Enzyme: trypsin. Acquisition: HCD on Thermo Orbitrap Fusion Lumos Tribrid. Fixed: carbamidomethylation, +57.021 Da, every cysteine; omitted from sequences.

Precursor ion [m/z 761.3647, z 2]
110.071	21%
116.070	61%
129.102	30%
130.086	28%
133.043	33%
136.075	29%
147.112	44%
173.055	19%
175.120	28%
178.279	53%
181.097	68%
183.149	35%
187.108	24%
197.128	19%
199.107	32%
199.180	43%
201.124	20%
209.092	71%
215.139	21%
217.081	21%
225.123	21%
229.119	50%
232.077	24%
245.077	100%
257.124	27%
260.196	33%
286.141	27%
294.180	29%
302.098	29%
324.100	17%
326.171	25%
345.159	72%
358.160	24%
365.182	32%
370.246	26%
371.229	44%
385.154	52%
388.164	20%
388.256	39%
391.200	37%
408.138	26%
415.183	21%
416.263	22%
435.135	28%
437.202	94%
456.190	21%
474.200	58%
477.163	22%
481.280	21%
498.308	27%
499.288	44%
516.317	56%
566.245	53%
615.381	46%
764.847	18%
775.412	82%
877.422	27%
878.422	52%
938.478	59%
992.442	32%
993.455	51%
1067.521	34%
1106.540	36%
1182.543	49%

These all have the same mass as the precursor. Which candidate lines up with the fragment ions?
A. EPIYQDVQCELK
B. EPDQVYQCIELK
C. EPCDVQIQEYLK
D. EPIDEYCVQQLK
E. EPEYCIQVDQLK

The answer is D, EPIDEYCVQQLK.

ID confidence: high
Ions assigned: 437.202 = b(4)-H2O | 775.412 = y(6) | 209.092 = b(2)-H2O | 938.478 = y(7) | 516.317 = y(4) | 566.245 = b(5)-H2O | 1182.543 = y(9) | 615.381 = y(5) | 371.229 = y(3)-NH3 | 147.112 = y(1) | 499.288 = y(4)-NH3 | 388.256 = y(3) | 1067.521 = y(8) | 133.043 = Imm-C(cam) | 260.196 = y(2) | 199.107 = a(2) | 129.102 = y(1)-H2O | 136.075 = Imm-Y | 130.086 = y(1)-NH3 | 408.138 = int. DEY | 370.246 = y(3)-H2O | 326.171 = int. PID | 358.160 = int. IDE | 388.164 = int. CVQ